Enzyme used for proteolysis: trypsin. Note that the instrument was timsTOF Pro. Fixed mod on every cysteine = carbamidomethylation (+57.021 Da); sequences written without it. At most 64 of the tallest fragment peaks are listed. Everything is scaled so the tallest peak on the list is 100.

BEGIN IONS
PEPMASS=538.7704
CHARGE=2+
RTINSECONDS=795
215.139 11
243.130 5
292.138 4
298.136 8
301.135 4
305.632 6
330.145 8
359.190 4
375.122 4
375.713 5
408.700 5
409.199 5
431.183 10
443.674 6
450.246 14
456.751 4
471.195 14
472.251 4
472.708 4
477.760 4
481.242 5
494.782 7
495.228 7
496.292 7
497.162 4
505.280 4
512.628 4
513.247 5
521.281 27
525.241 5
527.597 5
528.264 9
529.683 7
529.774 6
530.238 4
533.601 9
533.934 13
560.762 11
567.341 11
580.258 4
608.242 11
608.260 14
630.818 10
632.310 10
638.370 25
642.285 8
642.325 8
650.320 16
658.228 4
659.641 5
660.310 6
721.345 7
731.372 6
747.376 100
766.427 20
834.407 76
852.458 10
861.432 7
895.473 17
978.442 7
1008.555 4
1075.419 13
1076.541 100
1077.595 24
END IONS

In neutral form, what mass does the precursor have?
1075.526 Da, which is the difference m/z − 1.00728 multiplied by 2.

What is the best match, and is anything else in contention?
1. EISPEAFQR: very high, 99%

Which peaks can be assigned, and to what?
mz,ion
215.139,a2
243.130,b2
408.700,y7-18(2+)
409.199,y7-17(2+)
450.246,y3
521.281,y4
632.310,y5-18
650.320,y5
747.376,y6
834.407,y7

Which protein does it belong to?
threonine ammonia-lyase (Amuc_0585, B2UPE5), residues 519 to 527.

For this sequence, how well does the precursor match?
The calculated m/z is 538.7722, so the error is -3.3 ppm.